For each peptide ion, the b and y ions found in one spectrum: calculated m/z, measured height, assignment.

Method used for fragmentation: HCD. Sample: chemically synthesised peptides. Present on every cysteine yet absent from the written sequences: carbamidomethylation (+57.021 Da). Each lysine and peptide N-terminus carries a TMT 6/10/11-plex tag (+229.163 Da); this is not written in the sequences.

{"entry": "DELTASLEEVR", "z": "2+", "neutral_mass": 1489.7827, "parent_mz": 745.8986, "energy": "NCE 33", "mz": [274.19,175.12,1217.61,474.24,345.20,846.44,1088.57,759.41,1146.60,587.32,403.23,904.47,1017.56,688.37,803.43,959.52,732.39,1316.68,532.27,645.36], "RelativeIntensity": [100.0,44.0,40.0,37.0,32.0,26.0,26.0,22.0,22.0,21.0,20.0,20.0,19.0,17.0,13.0,13.0,9.0,7.0,4.0,4.0], "label": ["y2+","y1+","b9+","b2+","b1+","b6+","b8+","b5+","y10+","b3+","y3+","y8+","y9+","b4+","y7+","b7+","y6+","b10+","y4+","y5+"]}

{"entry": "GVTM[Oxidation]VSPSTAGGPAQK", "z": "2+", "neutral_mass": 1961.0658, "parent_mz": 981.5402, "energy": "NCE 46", "mz": [487.31,287.19,386.26,376.28,672.42,504.33,729.45,786.47,634.34,857.50,1142.64,575.37,958.55,733.41,1045.58,820.44,1229.67], "RelativeIntensity": [100.0,80.0,69.0,46.0,29.0,26.0,21.0,21.0,14.0,14.0,9.0,6.0,5.0,3.0,3.0,2.0,2.0], "label": ["b3+","b1+","b2+","y1+","y4+","y2+","y5+","y6+","b4+","y7+","y10+","y3+","y8+","b5+","y9+","b6+","y11+"]}

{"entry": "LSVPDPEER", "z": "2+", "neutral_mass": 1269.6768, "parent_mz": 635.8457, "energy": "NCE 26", "mz": [530.26,741.43,304.16,529.35,967.53,343.25,175.12,928.44,1096.57,430.29,742.34], "RelativeIntensity": [100.0,92.0,12.0,8.0,7.0,4.0,3.0,3.0,2.0,1.0,1.0], "label": ["y4+","b5+","y2+","b3+","b7+","b1+","y1+","y8+","b8+","b2+","y6+"]}

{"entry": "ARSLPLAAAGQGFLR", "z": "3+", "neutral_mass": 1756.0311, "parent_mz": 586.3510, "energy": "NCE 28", "mz": [505.32,469.80,540.84,677.37,434.28,175.12,748.41,661.89,569.35,735.42,329.22,492.29,819.45,890.48,633.38,272.67,377.74,620.35,791.97,550.81,435.27,1100.62,229.16,374.71,410.23,867.56,938.60,288.20,310.68,445.75,657.42,1003.57,1009.64], "RelativeIntensity": [100.0,86.0,78.0,58.0,52.0,39.0,39.0,35.0,29.0,29.0,27.0,26.0,26.0,24.0,21.0,15.0,15.0,14.0,14.0,7.0,6.0,6.0,5.0,5.0,5.0,5.0,5.0,4.0,4.0,4.0,4.0,4.0,3.0], "label": ["b8++","b7++","b9++","y6+","b6++","y1+","y7+","b12++","b10++","b13++","b4++","y4+","y8+","y9+","b11++","b3++","b5++","y5+","b14++","y11++","y3+","y11+","b2++","y7++","y8++","b6+","b7+","y2+","y5++","y9++","b4+","y10+","b8+"]}

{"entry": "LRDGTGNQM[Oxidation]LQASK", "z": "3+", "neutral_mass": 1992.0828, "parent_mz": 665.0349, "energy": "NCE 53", "mz": [463.31,376.28,534.34,472.26,343.25,943.52,536.29,307.69,662.40,250.18,829.47,499.36,614.38,336.21,415.24,775.49,1071.57,671.40,772.45], "RelativeIntensity": [100.0,83.0,77.0,62.0,56.0,45.0,43.0,34.0,22.0,18.0,16.0,13.0,12.0,10.0,9.0,8.0,8.0,6.0,6.0], "label": ["y2+","y1+","y3+","b7++","b1+","b7+","b8++","b3++","y4+","b2++","b6+","b2+","b3+","b4++","b6++","y5+","b8+","b4+","b5+"]}

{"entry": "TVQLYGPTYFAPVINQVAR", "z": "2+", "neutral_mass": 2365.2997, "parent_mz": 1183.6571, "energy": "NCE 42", "mz": [558.34,331.22,430.29,671.43,175.12,834.49,896.53,891.51,967.57,1532.82,587.33,473.28,246.16,700.41,1114.64,1475.80,345.22,1089.61,1695.89,1277.70,799.48,1252.68,1399.75], "RelativeIntensity": [100.0,63.0,51.0,32.0,17.0,14.0,11.0,9.0,8.0,7.0,6.0,5.0,4.0,4.0,4.0,4.0,3.0,3.0,3.0,2.0,1.0,1.0,1.0], "label": ["b3+","b1+","b2+","b4+","y1+","b5+","y8+","b6+","y9+","y14+","y5+","y4+","y2+","y6+","y10+","y13+","y3+","b8+","y15+","y11+","y7+","b9+","b10+"]}

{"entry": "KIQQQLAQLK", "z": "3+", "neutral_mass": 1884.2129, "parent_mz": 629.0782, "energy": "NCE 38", "mz": [542.85,688.46,599.39,376.28,478.82,414.79,634.91,617.42,489.36,698.94,801.54,294.22,350.76,587.43,828.57,755.48,929.60,700.51,956.63,1084.69,1057.66,1197.77], "RelativeIntensity": [100.0,59.6,55.8,53.9,44.2,36.5,36.5,34.6,32.7,25.0,25.0,13.5,13.5,13.5,9.6,7.7,7.7,5.8,5.8,5.8,3.8,1.9], "label": ["b5++","y4+","b6++","y1+","b4++","b3++","b7++","y3+","y2+","b8++","y5+","b1++","b2++","b1+","b3+","b9++","y6+","b2+","b4+","b5+","y7+","b6+"]}

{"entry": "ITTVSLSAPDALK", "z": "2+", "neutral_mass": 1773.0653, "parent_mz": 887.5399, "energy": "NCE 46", "mz": [343.25,376.28,545.35,444.30,731.45,560.40,644.42,772.48,489.36,844.53,931.57,843.51,675.42,930.55,1002.60], "RelativeIntensity": [100.0,87.0,83.0,78.0,54.0,50.0,46.0,29.0,25.0,13.0,11.0,8.0,6.0,6.0,2.0], "label": ["b1+","y1+","b3+","b2+","b5+","y3+","b4+","y5+","y2+","b6+","b7+","y6+","y4+","y7+","b8+"]}

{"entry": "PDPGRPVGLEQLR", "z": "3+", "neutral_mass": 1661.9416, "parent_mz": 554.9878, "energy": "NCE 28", "mz": [611.36,442.25,376.72,911.53,175.12,624.35,688.38,744.92,416.26,456.27,715.41], "RelativeIntensity": [100.0,46.0,6.0,3.0,2.0,2.0,2.0,2.0,1.0,1.0,1.0], "label": ["y11++","b2+","b5++","y8+","y1+","b10++","b11++","b12++","y3+","y8++","y6+"]}

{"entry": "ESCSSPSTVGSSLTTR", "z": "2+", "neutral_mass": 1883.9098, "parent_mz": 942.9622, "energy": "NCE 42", "mz": [359.21,175.12,780.34,693.31,446.24,606.28,1105.58,721.38,276.17,1065.47,377.21,820.45,964.42,1192.62,490.30,577.33,1279.65,1526.71,921.50,1008.53,1164.54,664.36,1439.68,1221.56,1308.59,1508.71,1395.63,1710.81], "RelativeIntensity": [100.0,77.0,77.0,43.0,40.0,39.0,31.0,23.0,21.0,17.0,14.0,14.0,14.0,13.0,12.0,12.0,10.0,10.0,9.0,7.0,6.0,5.0,4.0,3.0,3.0,3.0,2.0,2.0], "label": ["b1+","y1+","b5+","b4+","b2+","b3+","y11+","y7+","y2+","b8+","y3+","y8+","b7+","y12+","y4+","y5+","y13+","y15+","y9+","y10+","b9+","y6+","y14+","b10+","b11+","b13+","b12+","b15+"]}

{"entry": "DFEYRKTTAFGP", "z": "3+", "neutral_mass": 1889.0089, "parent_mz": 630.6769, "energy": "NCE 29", "mz": [635.36,621.31,173.09,116.07,773.42,345.20,859.47,887.98,320.16,492.27,785.94,470.74,699.89], "RelativeIntensity": [100.0,42.0,23.0,17.0,14.0,12.0,9.0,7.0,5.0,4.0,4.0,3.0,1.0], "label": ["y9++","b3+","y2+","y1+","y11++","b1+","b10++","b11++","y3+","b2+","b9++","b5++","b7++"]}

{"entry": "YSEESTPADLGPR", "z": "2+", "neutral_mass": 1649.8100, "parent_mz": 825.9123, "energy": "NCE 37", "mz": [442.28,1209.55,393.23,926.43,825.38,738.35,609.31,1258.59,725.39,913.47,480.27,329.19,1042.52,175.12,272.17,1171.56,557.30,1094.52,1322.63,1379.65], "RelativeIntensity": [100.0,22.0,16.0,16.0,15.0,14.0,11.0,11.0,9.0,8.0,7.0,6.0,6.0,5.0,4.0,3.0,2.0,2.0,2.0,2.0], "label": ["y4+","b9+","b1+","b6+","b5+","b4+","b3+","y12+","y7+","y9+","b2+","y3+","y10+","y1+","y2+","y11+","y5+","b8+","b10+","b11+"]}